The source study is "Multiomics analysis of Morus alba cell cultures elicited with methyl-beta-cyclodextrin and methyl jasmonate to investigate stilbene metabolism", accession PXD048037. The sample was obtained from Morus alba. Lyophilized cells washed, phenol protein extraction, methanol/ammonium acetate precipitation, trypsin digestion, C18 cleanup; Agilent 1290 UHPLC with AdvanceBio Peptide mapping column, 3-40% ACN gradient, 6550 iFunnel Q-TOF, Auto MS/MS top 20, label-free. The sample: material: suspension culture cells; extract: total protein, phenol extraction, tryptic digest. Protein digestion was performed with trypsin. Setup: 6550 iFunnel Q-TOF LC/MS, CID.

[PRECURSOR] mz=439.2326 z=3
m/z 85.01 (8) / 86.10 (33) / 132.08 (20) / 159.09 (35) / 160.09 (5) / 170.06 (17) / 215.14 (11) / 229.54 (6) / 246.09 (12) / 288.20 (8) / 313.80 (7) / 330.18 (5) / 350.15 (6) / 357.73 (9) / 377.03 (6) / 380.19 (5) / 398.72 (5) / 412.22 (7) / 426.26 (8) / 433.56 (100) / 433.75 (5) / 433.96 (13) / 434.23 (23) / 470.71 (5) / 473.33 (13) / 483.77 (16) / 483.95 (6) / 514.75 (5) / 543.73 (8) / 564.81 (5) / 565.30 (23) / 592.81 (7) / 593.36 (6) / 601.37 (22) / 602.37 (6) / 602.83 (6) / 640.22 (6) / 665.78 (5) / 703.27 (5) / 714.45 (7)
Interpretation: WYN[+0.9840]HIEALLR
Posterior probability: 0.99
Mods: deamidation on N3
Chemical formula: C62H90N16O16
Calculated monoisotopic mass: 1314.6721 Da
Precursor error: +3.0 ppm
Intensity explained: 55%
Backbone bonds with an ion: 6 of 9
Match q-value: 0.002
Residues the ladder does not order: E6-L8, L9-R10
Explained peaks:
m/z 85.01 (8) "n/a" / 86.10 (33) "immonium L/I" / 132.08 (20) "n/a" / 159.09 (35) "immonium W" / 160.09 (5) "n/a" / 170.06 (17) "n/a" / 215.14 (11) "n/a" / 229.54 (6) "n/a" / 246.09 (12) "n/a" / 288.20 (8) "y2" / 313.80 (7) "n/a" / 330.18 (5) "n/a" / 350.15 (6) "b2" / 357.73 (9) "y6^2+" / 377.03 (6) "n/a" / 380.19 (5) "int. HIE" / 398.72 (5) "n/a" / 412.22 (7) "n/a" / 426.26 (8) "y7^2+" / 433.56 (100) "parent-NH3^3+" / 433.75 (5) "n/a" / 433.96 (13) "n/a" / 434.23 (23) "n/a" / 470.71 (5) "n/a" / 473.33 (13) "n/a" / 483.77 (16) "y8^2+" / 483.95 (6) "n/a" / 514.75 (5) "b8^2+" / 543.73 (8) "n/a" / 564.81 (5) "n/a" / 565.30 (23) "y9^2+" / 592.81 (7) "n/a" / 593.36 (6) "n/a" / 601.37 (22) "y5" / 602.37 (6) "n/a" / 602.83 (6) "n/a" / 640.22 (6) "n/a" / 665.78 (5) "n/a" / 703.27 (5) "n/a" / 714.45 (7) "y6"